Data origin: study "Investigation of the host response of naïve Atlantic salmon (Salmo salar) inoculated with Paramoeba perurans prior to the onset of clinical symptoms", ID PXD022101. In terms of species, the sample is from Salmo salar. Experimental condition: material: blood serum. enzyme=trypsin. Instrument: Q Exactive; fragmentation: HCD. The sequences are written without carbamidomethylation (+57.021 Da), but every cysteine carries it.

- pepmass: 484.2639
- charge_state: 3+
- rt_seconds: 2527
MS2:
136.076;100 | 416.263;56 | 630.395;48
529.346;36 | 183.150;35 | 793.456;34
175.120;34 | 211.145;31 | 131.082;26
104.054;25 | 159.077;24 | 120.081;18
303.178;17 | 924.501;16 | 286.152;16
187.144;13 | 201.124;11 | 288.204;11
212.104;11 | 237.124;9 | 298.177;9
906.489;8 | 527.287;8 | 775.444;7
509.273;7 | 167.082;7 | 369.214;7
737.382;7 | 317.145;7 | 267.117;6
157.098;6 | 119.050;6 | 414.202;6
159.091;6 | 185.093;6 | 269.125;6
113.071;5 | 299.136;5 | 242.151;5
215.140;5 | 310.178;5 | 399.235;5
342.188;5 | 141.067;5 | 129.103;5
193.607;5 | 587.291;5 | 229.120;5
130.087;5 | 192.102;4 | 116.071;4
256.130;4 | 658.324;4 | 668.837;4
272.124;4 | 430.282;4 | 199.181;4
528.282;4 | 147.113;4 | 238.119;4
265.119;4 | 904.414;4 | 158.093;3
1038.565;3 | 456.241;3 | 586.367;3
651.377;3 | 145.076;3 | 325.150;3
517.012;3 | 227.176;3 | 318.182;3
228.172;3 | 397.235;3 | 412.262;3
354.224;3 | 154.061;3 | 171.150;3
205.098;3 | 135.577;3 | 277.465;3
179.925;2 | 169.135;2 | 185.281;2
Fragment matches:
- 175.12: y1 +R
- 303.18: y2 +Q
- 416.26: y3 +I
- 529.35: y4 +L
- 630.40: y5 +T
- 793.46: y6 +Y
- 397.24: y6++
- 924.50: y7 +M
- 159.08: b2 +AS
- 317.15: b4 +AS
- 414.20: b5 +P
- 527.29: b6 +L
- 658.32: b7 +M
- 158.09: y1-NH3
- 286.15: y2-NH3
- 399.24: y3-NH3
- 775.44: y6-H2O
- 906.49: y7-H2O
- 141.07: b2-H2O
- 212.10: b3-H2O
- 299.14: b4-H2O
- 509.27: b6-H2O
- 904.41: b9-H2O
- 131.08: a2
- 157.10: int SP-CO
- 167.08: int SP-H2O
- 183.15: int PL-CO
- 185.09: int SP
- 187.14: int TL-CO
- 199.18: int LI-CO
- 211.15: int PL
- 215.14: int TL
- 227.18: int LI
- 237.12: int YT-CO
- 238.12: int ASP-H2O
- 242.15: int IQ
- 256.13: int ASP
- 265.12: int YT
- 298.18: int SPL
- 342.19: int PLM
- 369.21: int ASPL
- 104.05: imm(M)
- 136.08: imm(Y)
Candidate: ASASPLMYTLIQR
Probability: 99%
Close rivals: -
Molecular formula: C64H107N17O19S
Error: +3.4 ppm
Explained intensity: 78%
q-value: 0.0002
Species: Salmo salar